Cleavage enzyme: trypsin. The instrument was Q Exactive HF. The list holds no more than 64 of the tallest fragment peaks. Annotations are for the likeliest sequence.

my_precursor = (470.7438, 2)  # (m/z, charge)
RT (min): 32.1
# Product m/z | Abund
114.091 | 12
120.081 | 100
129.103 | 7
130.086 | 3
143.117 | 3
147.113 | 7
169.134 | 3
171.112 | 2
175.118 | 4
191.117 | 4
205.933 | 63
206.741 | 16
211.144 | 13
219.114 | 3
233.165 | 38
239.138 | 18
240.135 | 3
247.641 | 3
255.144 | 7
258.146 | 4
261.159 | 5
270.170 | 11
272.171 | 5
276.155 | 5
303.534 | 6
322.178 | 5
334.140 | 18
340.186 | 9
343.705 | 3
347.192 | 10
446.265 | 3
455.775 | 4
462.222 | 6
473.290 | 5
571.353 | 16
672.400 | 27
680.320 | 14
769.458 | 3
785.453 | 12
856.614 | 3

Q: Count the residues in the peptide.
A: The peptide has 8 residues.

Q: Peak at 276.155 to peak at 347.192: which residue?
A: The spacing comes out at 71.037. That corresponds to alanine (A), residue mass 71.037.

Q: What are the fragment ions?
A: y1 +K 147.113, y2 +E 276.155, y3 +A 347.192, y4 +D 462.222, y6 +AF 680.320, b2 +FL 261.159, y1-H2O 129.103, y1-NH3 130.086, y2-H2O 258.146, a2 233.165, int. AF-CO 191.117, int. AF 219.114, int. AFD 334.140, imm F 120.081

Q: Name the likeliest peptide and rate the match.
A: FLAFDAEK
Estimated probability: 99%